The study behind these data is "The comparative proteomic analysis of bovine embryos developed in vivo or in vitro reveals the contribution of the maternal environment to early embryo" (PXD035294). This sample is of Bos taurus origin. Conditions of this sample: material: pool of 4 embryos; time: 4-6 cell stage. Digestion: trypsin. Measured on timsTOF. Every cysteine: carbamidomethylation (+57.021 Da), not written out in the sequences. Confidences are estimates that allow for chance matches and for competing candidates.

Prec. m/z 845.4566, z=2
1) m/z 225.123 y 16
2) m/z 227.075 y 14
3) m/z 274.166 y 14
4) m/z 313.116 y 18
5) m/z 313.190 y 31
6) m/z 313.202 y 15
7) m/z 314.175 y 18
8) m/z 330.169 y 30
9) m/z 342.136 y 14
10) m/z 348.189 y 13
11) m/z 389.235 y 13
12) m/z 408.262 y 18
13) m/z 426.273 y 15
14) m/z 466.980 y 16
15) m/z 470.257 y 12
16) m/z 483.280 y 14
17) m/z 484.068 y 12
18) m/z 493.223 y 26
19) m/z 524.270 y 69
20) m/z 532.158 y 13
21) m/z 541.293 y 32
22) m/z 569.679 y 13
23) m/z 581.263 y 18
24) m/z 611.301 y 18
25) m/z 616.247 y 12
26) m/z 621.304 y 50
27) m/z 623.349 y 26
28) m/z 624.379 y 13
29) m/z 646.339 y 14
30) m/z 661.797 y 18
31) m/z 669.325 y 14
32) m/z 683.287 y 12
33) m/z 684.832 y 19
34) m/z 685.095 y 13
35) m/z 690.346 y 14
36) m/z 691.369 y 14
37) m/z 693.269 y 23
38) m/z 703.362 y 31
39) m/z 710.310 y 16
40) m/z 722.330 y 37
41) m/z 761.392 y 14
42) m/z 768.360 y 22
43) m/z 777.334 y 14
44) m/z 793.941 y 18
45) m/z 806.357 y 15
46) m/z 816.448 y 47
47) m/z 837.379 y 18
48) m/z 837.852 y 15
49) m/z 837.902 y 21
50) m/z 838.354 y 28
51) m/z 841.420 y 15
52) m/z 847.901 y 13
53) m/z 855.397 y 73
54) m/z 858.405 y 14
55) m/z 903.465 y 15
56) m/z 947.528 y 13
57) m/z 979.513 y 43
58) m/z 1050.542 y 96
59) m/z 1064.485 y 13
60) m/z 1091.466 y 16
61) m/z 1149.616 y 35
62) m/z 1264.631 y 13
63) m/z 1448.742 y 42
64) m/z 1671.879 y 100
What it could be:
1) QLALDVAYLGEQIEK, almost certain, 99%
Modifications: none
Molecular formula: C76H124N18O25
Mass error: +0.1 ppm
Cleavages seen: 10 of 14
From protein: Conserved oligomeric Golgi complex subunit 2 (COG2, F1MQ89)
Residues: 695-709
Peak annotations:
y9: 1050.542
b5-NH3: 524.270
y7: 816.448
y8: 979.513
y13: 1448.742
y10: 1149.616
b5: 541.293
y6: 703.362
b3: 313.190
b6-NH3: 623.349
b4-H2O: 408.262
b2-NH3: 225.123
b4: 426.273
y5: 646.339
y11: 1264.631
internal AYL: 348.189
y3: 389.235